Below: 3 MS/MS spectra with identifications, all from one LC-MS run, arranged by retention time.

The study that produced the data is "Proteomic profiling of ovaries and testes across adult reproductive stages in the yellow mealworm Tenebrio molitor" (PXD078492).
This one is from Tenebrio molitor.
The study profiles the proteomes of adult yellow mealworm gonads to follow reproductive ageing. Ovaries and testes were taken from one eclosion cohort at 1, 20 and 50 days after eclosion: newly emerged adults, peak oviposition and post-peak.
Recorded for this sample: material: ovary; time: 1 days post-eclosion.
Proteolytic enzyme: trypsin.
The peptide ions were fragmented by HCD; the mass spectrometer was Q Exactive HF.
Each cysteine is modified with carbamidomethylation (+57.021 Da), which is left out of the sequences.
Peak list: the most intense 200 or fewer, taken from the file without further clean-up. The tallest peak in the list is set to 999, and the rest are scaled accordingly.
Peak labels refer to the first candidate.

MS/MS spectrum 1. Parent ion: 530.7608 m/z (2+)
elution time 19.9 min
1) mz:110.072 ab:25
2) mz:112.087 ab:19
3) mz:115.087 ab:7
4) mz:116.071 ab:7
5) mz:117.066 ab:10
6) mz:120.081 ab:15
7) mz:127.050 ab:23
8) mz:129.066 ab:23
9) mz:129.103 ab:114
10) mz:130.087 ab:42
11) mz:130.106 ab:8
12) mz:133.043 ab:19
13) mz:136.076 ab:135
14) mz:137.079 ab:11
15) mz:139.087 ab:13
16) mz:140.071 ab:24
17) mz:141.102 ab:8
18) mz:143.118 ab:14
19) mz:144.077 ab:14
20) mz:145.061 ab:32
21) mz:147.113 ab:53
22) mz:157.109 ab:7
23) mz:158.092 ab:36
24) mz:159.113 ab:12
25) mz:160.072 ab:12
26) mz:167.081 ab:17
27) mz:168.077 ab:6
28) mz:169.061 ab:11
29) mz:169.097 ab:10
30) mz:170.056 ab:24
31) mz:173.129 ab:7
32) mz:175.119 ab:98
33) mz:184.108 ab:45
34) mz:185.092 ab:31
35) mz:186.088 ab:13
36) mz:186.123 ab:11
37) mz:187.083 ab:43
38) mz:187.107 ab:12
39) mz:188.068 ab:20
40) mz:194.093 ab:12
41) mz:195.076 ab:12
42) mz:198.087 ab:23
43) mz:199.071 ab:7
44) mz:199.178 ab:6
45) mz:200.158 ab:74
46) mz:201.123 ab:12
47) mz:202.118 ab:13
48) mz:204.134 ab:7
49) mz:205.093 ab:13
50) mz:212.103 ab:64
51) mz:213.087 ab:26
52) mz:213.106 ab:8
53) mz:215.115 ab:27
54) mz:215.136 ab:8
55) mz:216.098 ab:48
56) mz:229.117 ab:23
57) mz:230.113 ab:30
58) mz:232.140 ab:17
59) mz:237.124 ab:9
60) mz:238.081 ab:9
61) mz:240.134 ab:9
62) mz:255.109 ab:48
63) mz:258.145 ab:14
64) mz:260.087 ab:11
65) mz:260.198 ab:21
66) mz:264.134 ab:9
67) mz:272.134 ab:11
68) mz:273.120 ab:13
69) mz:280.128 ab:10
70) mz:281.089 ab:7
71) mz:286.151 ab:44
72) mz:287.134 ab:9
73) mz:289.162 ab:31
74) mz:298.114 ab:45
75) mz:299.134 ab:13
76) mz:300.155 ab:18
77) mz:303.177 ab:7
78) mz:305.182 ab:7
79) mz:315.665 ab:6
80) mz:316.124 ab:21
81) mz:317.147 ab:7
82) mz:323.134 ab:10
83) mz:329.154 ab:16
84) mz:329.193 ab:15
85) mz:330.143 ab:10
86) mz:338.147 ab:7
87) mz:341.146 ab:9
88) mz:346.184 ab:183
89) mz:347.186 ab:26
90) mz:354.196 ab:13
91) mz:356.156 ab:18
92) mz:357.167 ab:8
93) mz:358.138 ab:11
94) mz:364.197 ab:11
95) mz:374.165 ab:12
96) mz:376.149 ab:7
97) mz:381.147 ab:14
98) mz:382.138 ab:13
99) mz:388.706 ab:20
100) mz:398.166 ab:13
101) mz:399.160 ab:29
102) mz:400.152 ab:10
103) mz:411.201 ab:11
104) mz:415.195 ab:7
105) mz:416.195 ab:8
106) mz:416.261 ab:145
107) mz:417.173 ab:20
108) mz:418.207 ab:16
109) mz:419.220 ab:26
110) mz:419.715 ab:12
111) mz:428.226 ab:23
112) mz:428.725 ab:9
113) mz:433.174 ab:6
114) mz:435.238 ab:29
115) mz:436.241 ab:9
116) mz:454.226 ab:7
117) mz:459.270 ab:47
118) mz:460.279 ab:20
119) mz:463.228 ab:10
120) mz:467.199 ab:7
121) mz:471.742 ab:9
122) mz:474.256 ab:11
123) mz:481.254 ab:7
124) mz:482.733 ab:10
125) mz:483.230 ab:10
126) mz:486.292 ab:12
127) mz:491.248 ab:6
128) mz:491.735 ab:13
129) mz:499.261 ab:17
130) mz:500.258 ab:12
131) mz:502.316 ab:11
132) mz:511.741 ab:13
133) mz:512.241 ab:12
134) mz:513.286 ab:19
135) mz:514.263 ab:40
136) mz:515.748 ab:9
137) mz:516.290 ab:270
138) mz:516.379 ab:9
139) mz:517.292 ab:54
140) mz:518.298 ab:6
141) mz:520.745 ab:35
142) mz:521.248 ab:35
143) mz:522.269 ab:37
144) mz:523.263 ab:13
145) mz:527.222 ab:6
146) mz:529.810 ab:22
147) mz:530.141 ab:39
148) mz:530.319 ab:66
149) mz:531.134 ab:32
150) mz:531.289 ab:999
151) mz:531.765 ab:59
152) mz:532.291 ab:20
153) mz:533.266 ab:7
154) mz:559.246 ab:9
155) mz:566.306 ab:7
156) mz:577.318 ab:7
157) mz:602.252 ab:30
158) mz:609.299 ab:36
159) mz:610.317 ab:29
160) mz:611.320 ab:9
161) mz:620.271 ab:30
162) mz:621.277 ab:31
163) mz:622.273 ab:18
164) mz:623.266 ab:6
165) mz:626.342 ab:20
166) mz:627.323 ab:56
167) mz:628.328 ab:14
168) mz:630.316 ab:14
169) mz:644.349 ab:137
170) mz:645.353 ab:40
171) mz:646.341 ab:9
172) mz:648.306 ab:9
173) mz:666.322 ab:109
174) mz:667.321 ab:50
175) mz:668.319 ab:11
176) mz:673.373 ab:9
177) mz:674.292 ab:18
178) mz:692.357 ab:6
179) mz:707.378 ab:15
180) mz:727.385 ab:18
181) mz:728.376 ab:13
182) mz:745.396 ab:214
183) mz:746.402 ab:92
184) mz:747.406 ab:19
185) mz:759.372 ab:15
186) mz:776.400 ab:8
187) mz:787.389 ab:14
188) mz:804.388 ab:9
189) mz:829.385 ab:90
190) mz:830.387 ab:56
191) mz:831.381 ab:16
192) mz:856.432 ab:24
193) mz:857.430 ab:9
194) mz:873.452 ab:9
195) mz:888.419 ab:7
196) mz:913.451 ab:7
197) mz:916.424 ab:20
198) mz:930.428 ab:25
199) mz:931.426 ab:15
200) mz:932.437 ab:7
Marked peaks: y1 at 175.12, y2 at 232.14, y3 at 289.16, y4 at 346.18, y5 at 459.27, y6 at 516.29, y7 at 644.35, y8 at 745.40, y9 at 873.45, b2 at 188.07, b3 at 316.12, b4 at 417.17, b6 at 602.25, b9 at 829.39, y1-H2O at 157.11, y1-NH3 at 158.09, y2-NH3 at 215.12, y3-NH3 at 272.13, y4-NH3 at 329.15, y6-NH3 at 499.26, y7-NH3 at 627.32, y8-H2O at 727.39, y8-NH3 at 728.38, y8-H2O²⁺ at 364.20, y9-NH3 at 856.43, y9-H2O²⁺ at 428.23, y10-H2O²⁺ at 471.74, b2-H2O at 170.06, b3-H2O at 298.11, b4-H2O at 399.16, b4-NH3 at 400.15, b5-H2O at 527.22, a2 at 160.07, internal QG at 186.09, internal SQ-H2O at 198.09, internal QT-CO at 202.12, internal QT-H2O at 212.10, internal SQ at 216.10, internal QT at 230.11, internal TQG at 287.13, internal SQT-H2O at 299.13, internal SQT at 317.15, internal QTQG at 415.20, immonium R-NH3 at 112.09, internal QT-H2O 13C at 213.11, y4 13C at 347.19, y9-H2O²⁺ 13C at 428.73, y6 13C at 517.29, y6 13C2 at 518.30, y7-NH3 13C at 628.33, y7 13C at 645.35, y8 13C at 746.40, y8 13C2 at 747.41, b9 13C at 830.39, y9-NH3 13C at 857.43
Matches:
  (+43.01)-GSQTQGLGGGR (fairly confident)
Calculated mass: 1059.5057 Da; Error: +1.2 ppm; Share of listed intensity explained: 36%; Bond coverage: 9 of 10; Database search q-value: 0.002

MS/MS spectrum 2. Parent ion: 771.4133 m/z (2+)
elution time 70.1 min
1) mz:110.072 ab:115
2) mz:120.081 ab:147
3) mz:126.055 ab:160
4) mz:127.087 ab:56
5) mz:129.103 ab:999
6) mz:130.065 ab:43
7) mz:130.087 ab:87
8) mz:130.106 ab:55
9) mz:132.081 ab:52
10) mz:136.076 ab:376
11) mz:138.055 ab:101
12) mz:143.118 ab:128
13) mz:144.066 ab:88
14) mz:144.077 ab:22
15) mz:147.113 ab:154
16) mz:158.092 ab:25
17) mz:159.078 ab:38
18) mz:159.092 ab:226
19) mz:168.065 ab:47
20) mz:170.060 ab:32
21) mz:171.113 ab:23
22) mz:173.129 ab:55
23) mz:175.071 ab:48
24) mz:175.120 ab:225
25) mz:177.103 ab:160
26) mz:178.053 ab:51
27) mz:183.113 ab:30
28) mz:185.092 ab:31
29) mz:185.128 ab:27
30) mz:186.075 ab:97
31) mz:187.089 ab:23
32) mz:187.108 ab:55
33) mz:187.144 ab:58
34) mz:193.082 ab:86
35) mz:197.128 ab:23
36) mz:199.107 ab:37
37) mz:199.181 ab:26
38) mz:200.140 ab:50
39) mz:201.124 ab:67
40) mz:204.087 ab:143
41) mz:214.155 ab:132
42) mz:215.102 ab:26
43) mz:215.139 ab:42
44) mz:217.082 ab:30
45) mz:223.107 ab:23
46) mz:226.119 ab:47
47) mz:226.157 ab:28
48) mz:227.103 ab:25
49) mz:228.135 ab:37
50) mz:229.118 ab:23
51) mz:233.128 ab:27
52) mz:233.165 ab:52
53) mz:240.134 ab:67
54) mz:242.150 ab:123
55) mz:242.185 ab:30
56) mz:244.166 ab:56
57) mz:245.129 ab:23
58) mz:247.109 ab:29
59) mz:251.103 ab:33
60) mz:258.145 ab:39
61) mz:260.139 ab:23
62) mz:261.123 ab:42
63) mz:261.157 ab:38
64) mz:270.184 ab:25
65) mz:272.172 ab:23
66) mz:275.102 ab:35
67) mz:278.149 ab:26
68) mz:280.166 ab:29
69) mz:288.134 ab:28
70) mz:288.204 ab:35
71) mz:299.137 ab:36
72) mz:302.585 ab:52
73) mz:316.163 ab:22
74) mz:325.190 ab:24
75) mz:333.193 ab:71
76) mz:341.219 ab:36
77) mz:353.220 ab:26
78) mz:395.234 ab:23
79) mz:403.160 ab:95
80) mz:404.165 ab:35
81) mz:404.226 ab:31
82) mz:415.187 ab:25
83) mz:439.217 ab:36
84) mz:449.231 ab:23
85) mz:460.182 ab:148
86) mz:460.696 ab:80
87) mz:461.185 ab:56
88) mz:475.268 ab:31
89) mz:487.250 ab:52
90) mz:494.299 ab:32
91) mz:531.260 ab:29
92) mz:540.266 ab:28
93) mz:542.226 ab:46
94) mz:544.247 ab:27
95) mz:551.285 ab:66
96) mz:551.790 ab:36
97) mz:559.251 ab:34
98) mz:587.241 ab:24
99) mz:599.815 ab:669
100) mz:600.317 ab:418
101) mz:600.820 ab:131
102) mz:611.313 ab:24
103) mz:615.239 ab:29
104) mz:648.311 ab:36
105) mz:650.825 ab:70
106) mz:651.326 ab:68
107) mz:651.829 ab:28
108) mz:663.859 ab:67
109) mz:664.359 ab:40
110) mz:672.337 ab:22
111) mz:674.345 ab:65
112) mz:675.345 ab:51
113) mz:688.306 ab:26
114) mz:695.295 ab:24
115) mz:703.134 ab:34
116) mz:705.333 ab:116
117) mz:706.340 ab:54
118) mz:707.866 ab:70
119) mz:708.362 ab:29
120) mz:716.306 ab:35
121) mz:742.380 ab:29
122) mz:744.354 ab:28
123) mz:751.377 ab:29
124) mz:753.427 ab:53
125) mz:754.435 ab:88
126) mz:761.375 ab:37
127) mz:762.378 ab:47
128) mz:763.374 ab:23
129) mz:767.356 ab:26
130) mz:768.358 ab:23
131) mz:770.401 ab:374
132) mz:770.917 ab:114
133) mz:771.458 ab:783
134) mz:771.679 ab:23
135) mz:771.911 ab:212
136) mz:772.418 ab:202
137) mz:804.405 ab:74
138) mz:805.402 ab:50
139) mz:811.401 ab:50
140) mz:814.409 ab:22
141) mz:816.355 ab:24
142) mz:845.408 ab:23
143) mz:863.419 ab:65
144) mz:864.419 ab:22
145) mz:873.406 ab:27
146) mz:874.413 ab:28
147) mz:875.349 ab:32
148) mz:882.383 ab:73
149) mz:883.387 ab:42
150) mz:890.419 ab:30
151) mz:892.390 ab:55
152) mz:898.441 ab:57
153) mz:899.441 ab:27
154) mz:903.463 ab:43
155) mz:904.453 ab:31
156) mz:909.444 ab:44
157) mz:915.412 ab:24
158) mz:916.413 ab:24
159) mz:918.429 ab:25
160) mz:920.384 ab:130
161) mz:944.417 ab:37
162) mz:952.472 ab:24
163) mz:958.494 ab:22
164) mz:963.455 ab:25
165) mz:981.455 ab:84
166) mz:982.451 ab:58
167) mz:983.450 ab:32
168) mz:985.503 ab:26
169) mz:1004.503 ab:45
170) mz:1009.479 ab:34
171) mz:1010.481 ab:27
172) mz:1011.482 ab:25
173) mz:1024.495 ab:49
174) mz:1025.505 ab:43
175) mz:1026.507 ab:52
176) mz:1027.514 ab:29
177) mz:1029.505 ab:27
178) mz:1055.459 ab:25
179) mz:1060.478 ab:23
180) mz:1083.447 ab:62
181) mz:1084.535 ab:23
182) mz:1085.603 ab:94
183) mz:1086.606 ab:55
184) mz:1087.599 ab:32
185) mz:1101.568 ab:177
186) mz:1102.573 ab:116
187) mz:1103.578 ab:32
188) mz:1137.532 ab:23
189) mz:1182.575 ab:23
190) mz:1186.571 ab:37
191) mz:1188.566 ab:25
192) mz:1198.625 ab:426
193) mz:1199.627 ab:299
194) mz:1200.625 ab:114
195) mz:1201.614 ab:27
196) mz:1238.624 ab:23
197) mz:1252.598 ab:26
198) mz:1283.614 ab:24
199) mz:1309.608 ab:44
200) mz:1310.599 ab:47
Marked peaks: y1 at 175.12, y5 at 648.31, y6 at 705.33, y7 at 804.41, y8 at 903.46, y9 at 1004.50, y10 at 1101.57, y10²⁺ at 551.29, y11 at 1198.63, y11²⁺ at 599.82, y12²⁺ at 663.86, b2 at 215.10, y1-NH3 at 158.09, y6-NH3 at 688.31, y10-NH3 at 1084.54, b3-H2O at 325.19, a2 at 187.11, internal VVGP at 353.22, internal PPTVV at 494.30, immonium F at 120.08, y10²⁺ 13C at 551.79, y11²⁺ 13C at 600.32, y11²⁺ 13C2 at 600.82, y12²⁺ 13C at 664.36, y6 13C at 706.34, y7 13C at 805.40, y10 13C at 1102.57, y10 13C2 at 1103.58, y11 13C at 1199.63, y11 13C2 at 1200.63
Matches:
  DVKPPTVVGPNFDR as its M+1 isotope (confident)
Calculated mass: 1539.8045 Da; Share of listed intensity explained: 25%; Bond coverage: 9 of 13; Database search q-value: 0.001

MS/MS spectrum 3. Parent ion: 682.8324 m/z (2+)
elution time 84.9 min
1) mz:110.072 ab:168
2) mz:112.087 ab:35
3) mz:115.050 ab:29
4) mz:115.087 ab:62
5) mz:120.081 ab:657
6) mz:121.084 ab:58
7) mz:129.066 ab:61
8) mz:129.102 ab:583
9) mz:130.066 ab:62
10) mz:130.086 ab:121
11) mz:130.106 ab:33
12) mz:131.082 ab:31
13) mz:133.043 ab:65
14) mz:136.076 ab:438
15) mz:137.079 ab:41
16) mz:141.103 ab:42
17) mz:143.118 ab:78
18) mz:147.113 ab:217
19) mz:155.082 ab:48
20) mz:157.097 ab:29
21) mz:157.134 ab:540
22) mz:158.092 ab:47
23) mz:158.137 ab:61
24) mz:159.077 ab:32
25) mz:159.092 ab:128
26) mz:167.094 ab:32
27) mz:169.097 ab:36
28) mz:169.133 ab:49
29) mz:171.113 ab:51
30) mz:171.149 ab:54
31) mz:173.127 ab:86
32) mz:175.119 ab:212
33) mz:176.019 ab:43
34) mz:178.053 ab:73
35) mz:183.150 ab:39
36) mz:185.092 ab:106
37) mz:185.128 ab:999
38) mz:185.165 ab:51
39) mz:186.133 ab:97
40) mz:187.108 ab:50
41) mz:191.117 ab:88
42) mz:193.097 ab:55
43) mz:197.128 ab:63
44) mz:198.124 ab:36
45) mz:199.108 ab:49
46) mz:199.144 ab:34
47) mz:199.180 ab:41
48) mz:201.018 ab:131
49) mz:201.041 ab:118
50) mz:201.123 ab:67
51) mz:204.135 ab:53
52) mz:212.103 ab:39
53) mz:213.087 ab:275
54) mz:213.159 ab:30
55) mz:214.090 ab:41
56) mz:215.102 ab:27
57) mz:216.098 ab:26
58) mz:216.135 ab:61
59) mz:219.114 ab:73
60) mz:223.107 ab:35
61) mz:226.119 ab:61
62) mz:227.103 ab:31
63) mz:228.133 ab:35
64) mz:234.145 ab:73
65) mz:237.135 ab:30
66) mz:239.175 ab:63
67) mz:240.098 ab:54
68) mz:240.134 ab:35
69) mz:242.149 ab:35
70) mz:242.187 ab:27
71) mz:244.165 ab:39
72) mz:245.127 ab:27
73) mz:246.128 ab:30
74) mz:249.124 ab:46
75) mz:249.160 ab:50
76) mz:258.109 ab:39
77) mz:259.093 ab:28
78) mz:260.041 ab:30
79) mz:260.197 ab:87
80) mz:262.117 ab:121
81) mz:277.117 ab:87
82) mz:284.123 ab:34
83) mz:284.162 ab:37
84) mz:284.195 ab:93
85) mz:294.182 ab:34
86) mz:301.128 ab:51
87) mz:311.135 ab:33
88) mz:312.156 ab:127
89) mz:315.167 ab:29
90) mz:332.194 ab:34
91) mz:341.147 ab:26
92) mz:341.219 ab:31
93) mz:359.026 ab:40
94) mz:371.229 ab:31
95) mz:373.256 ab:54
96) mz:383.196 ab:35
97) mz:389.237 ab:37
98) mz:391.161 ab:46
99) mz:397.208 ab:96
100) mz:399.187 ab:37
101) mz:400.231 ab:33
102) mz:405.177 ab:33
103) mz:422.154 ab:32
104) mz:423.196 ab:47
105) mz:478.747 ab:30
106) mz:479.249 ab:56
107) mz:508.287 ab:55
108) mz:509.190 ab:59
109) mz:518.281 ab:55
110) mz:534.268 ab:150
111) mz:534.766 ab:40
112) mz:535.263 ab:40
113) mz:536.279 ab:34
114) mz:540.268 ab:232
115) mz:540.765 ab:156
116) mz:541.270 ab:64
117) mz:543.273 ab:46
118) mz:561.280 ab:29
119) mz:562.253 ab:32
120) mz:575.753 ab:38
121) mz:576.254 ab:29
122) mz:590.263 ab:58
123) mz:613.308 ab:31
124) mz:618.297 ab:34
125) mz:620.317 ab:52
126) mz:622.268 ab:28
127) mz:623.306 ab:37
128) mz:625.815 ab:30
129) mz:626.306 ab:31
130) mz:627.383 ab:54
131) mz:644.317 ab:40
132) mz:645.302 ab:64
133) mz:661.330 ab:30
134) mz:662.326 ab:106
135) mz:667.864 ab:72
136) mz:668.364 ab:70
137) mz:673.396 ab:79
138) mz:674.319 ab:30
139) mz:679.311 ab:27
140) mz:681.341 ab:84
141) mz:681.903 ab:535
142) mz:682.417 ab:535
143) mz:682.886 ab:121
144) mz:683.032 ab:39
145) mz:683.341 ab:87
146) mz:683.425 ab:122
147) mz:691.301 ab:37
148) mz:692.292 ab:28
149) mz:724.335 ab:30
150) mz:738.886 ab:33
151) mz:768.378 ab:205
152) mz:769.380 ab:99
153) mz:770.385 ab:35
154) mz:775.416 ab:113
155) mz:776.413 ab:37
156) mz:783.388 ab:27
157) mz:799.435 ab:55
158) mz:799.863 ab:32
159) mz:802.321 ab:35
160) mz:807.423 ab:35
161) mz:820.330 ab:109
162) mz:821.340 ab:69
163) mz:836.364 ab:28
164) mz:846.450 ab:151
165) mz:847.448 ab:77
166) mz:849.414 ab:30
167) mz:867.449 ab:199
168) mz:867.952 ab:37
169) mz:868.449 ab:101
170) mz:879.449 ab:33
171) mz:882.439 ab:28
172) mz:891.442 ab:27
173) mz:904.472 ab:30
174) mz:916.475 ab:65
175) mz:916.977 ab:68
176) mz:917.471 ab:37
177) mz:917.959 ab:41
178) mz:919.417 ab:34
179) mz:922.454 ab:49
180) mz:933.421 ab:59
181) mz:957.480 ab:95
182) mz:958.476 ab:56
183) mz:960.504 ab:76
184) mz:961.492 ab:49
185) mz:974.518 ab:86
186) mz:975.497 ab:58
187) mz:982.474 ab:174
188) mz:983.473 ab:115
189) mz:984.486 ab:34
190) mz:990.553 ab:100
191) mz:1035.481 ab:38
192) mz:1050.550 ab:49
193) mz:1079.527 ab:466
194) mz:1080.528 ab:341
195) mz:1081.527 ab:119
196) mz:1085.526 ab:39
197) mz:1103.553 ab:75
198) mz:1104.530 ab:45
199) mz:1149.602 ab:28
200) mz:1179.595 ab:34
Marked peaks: y1 at 147.11, y2 at 234.15, y3 at 397.21, y4 at 534.27, y5 at 662.33, y6 at 775.42, y7 at 846.45, y8 at 974.52, y9 at 1103.55, y10²⁺ at 625.82, b1 at 115.05, b2 at 262.12, b3 at 391.16, b5 at 590.26, y1-H2O at 129.10, y1-NH3 at 130.09, y2-H2O at 216.14, y5-H2O at 644.32, y5-NH3 at 645.30, y8-NH3 at 957.48, y8-H2O²⁺ at 478.75, y8-NH3²⁺ at 479.25, y9-H2O at 1085.53, y9-H2O²⁺ at 543.27, parent-NH3²⁺ at 674.32, internal FEQ at 405.18, immonium H at 110.07, immonium F at 120.08, immonium Y at 136.08, immonium F 13C at 121.08, y1-H2O 13C at 130.11, immonium Y 13C at 137.08, y6 13C at 776.41, y7 13C at 847.45, y8-NH3 13C at 958.48
Matches:
  (+43.01)-AFEQAIQHYSK (fairly confident)
Calculated mass: 1363.6521 Da; Error: -1.3 ppm; Share of listed intensity explained: 25%; Bond coverage: 10 of 10; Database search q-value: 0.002